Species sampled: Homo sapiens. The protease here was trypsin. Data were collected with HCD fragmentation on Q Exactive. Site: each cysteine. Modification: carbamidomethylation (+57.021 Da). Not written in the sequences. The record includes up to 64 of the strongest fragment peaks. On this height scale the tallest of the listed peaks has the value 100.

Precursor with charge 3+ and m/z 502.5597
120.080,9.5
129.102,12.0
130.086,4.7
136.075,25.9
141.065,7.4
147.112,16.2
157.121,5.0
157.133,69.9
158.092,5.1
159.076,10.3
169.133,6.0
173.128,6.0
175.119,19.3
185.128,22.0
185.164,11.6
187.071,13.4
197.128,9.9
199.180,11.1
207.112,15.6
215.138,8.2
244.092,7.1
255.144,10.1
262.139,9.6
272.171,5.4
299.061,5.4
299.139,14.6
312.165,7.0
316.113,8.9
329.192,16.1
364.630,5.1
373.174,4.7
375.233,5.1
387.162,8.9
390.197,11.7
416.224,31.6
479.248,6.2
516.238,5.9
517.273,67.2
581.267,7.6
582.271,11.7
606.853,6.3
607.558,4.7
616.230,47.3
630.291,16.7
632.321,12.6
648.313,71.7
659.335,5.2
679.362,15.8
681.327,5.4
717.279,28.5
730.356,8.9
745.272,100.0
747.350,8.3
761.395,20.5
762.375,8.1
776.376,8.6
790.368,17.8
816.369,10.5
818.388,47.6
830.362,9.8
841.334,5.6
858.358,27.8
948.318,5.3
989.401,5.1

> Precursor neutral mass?
Neutral mass = 3 × (m/z − 1.00728) = 1504.657 Da.

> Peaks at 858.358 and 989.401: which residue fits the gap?
The observed gap, 131.043, agrees with the residue mass of methionine (M), 131.040.

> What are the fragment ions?
745.272 -> b6, 648.313 -> y6, 517.273 -> y5, 616.230 -> b5, 416.224 -> y4, 717.279 -> a6, 858.358 -> b7, 761.395 -> y7, 175.119 -> y1, 329.192 -> y3, 255.144 -> y2-17, 830.362 -> a7, 387.162 -> b3, 244.092 -> int NE, 312.165 -> y3-17, 841.334 -> b7-17, 272.171 -> y2, 989.401 -> b8, 158.092 -> y1-17, 364.630 -> b6-17^2+

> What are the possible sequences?
1. RDDDNELMTSGPR [near certain]

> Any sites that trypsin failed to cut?
The number of missed sites is 1: after R1.

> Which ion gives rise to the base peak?
The annotation at m/z 745.272 is b6, which stands for the first 6 residues (RDDDNE), charge 1+.